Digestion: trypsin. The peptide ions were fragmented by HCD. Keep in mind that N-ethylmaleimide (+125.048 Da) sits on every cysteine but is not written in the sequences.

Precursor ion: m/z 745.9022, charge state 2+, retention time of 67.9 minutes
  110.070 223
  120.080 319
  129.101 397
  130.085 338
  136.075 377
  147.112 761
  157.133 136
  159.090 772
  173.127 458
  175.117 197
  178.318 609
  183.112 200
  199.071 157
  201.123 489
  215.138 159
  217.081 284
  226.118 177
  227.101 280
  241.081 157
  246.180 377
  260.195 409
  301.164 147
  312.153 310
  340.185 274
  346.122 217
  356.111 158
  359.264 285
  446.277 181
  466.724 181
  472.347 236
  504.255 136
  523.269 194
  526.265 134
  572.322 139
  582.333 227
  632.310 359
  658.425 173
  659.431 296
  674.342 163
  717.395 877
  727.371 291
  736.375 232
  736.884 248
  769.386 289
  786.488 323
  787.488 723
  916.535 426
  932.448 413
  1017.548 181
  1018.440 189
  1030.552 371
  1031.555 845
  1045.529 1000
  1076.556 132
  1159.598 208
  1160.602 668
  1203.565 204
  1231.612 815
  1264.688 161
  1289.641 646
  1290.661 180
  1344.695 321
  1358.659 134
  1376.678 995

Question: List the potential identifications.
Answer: SGRPELEYLWLK
Confidence: 99%

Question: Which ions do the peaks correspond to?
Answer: 1045.529 [b9] | 1231.612 [b10] | 159.090 [imm W] | 147.112 [y1] | 932.448 [b8] | 260.195 [y2] | 129.101 [y1-H2O] | 136.075 [imm Y] | 130.085 [y1-NH3] | 1344.695 [b11] | 769.386 [b7] | 340.185 [internal-PEL] | 523.269 [b9++] | 446.277 [y3] | 466.724 [b8++] | 301.164 [b3] | 1076.556 [y8-NH3]

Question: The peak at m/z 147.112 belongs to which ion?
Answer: The signal at m/z 147.112 is annotated y1: the last residue (K), charge 1+.

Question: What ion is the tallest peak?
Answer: m/z 1045.529, ion b9, the first 9 residues (SGRPELEYL), charge 1+.

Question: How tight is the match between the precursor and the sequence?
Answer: Theoretical m/z 745.9037; mass error -2.1 ppm.